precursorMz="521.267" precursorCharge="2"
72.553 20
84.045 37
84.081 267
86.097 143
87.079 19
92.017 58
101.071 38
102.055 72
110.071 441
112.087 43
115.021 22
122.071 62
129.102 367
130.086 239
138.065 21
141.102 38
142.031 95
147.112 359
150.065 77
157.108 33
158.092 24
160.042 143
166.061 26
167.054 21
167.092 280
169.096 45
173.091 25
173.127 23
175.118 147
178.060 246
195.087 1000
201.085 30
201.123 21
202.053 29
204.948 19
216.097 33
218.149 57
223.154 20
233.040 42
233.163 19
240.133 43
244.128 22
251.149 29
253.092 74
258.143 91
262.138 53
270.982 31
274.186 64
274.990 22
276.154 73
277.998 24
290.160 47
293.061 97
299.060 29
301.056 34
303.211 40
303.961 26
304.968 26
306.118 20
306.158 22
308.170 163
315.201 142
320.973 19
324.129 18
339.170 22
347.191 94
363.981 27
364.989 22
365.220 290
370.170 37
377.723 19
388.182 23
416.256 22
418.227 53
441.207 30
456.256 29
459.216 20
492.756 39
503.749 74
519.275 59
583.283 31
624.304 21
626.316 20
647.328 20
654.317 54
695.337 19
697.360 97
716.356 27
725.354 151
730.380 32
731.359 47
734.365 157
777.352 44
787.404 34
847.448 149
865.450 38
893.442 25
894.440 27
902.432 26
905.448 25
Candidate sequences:
1) GHLSQTAAEK, probability 0.99
Elemental formula: C43H72N14O16; Cleavages seen: 9 of 9; Protein match: Urease subunit alpha (ureC, A0A0K2G9Q9); Position in protein: 389-398
Annotation:
ion	m/z
y1	147.112
y2	276.154
y3	347.191
y4	418.227
y5	519.275
y6	647.328
y7	734.365
y8	847.448
y9++	492.756
b2	195.087
b3	308.170
b6	624.304
b7	695.337
y1-H2O	129.102
y1-NH3	130.086
y2-H2O	258.143
y7-H2O	716.356
b3-H2O	290.160
b7-H2O++	339.170
a2	167.092
internal TA	173.091
internal LS-CO	173.127
internal AE	201.085
internal LS	201.123
internal SQ	216.097
internal HL-CO	223.154
internal TAA	244.128
internal HL	251.149
internal SQTA	388.182
imm. E-H2O	84.045
imm. K-NH3	84.081
imm. L/I	86.097
imm. Q	101.071
imm. E	102.055
imm. H	110.071

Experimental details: The sample was prepared from Nitrospira moscoviensis. Enzymatic digestion was performed using trypsin. Spectra from Q Exactive.